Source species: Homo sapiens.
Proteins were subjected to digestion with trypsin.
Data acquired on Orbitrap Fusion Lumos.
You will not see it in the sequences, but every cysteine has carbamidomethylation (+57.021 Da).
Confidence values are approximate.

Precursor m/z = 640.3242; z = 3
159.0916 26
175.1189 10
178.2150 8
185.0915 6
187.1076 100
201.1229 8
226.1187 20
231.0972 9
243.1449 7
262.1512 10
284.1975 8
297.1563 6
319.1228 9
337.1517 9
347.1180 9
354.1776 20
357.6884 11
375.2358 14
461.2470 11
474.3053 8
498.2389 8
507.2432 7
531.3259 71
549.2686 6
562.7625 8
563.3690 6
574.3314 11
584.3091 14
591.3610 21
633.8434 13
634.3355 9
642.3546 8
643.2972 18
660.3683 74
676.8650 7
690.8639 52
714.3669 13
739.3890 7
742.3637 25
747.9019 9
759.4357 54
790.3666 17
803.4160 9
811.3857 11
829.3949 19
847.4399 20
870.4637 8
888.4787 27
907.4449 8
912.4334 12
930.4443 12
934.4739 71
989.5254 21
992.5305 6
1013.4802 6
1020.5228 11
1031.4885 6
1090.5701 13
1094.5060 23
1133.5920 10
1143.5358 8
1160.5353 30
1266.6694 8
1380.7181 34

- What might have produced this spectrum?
  WRGENVSTTEVEGVLSR
Estimated confidence: 99%

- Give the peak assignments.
  imm W: 159.0916
y1: 175.1189
VS internal: 187.1076
LS internal: 201.1229
TE internal: 231.0972
y2: 262.1512
y3: 375.2358
y4: 474.3053
b9-H2O²⁺: 507.2432
y5: 531.3259
y6-H2O: 642.3546
b5: 643.2972
y6: 660.3683
a6: 714.3669
b6: 742.3637
y7: 759.4357
b7-H2O: 811.3857
b7: 829.3949
y8-H2O: 870.4637
y8: 888.4787
b8-H2O: 912.4334
b8: 930.4443
y9: 989.5254
b9-H2O: 1013.4802
b9: 1031.4885
y10: 1090.5701
b10: 1160.5353
Looks chimeric with: WCSWSLSQAR, charge 2, m/z 640.79; its peaks: b2 347.1180, y4 461.2470, y5 574.3314, y7 847.4399, y8 934.4739, y9 1094.5060